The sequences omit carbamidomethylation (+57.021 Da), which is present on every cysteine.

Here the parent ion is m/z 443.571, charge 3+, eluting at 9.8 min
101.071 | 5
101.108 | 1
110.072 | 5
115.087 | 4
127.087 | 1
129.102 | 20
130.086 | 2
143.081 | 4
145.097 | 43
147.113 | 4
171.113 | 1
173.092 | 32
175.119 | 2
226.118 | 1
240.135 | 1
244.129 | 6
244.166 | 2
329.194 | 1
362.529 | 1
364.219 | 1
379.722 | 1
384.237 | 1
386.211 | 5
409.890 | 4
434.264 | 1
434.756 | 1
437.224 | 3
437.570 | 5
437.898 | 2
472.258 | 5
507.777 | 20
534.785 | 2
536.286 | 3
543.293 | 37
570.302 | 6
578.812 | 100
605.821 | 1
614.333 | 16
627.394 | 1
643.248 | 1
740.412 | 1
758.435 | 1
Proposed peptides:
1. TAAAASEKNRGPR - 0.99
Modified residues: none | Elemental formula: C53H93N21O19 | Explained intensity: 84% | Cleavages seen: 8 of 12 | Residues the ladder does not order: S6-E7, K8-R10, G11-P12
Peak labels: y11++ at 578.812, a2+ at 145.097, y10++ at 543.293, b2+ at 173.092, y9++ at 507.777, y12++ at 614.333, y11-NH3++ at 570.302, b3+ at 244.129, y11+++ at 386.211, parent-H2O+++ at 437.570, y8++ at 472.258, AA internal at 143.081, AA-CO internal at 115.087, y12+++ at 409.890, y10-NH3++ at 534.785, parent-NH3+++ at 437.898, y1+ at 175.119, y3+ at 329.194, y6++ at 364.219, b3-H2O+ at 226.118, y12-NH3++ at 605.821, Imm-K at 101.108

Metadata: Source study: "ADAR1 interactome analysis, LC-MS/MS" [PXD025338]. The origin of the sample is Homo sapiens. Experimental condition: strain: HEK-293T; material: cells. Digestion of the proteins employed trypsin. Setup: Q Exactive, HCD.